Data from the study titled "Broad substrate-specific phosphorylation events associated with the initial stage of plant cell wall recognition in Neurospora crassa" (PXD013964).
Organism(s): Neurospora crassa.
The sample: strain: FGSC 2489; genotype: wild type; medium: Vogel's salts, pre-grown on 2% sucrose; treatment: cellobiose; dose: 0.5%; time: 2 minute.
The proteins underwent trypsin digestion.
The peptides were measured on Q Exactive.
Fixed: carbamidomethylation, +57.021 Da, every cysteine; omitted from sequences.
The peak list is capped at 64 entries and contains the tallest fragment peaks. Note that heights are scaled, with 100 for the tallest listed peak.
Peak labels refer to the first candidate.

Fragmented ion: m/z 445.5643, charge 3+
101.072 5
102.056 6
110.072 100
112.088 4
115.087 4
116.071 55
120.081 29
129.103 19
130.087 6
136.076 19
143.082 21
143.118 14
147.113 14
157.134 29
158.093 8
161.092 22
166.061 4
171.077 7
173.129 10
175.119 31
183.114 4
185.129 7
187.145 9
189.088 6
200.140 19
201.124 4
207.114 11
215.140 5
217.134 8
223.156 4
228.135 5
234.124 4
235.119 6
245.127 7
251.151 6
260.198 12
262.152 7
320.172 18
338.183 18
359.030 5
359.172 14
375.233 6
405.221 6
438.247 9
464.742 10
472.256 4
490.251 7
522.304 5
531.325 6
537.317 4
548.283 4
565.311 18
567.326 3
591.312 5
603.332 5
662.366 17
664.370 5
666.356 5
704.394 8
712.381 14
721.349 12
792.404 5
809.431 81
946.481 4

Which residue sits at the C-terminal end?
Arginine, i.e. R.

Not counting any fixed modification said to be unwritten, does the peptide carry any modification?
No reportable modification.

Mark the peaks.
175.119 -> y1 | 338.183 -> y2 | 565.311 -> y4 | 712.381 -> y5 | 809.431 -> y6 | 405.221 -> y6^2+ | 946.481 -> y7 | 189.088 -> b2 | 158.093 -> y1-NH3 | 320.172 -> y2-H2O | 548.283 -> y4-NH3 | 792.404 -> y6-NH3 | 171.077 -> b2-H2O | 490.251 -> b9-H2O^2+ | 161.092 -> a2 | 173.129 -> int SL-CO | 183.114 -> int SL-H2O | 200.140 -> int NI-CO | 201.124 -> int SL | 217.134 -> int PF-CO | 223.156 -> int LH-CO | 228.135 -> int NI | 235.119 -> int HP | 245.127 -> int PF | 251.151 -> int LH | 359.172 -> int PFN | 472.256 -> int PFNI | 110.072 -> Imm-H | 112.088 -> Imm-R-NH3 | 120.081 -> Imm-F | 136.076 -> Imm-Y

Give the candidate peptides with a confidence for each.
STSLHPFNIYR
Conf.: 99%

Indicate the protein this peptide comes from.
Anthranilate synthase component I (trp-2, F5HB18), residues 273 to 283.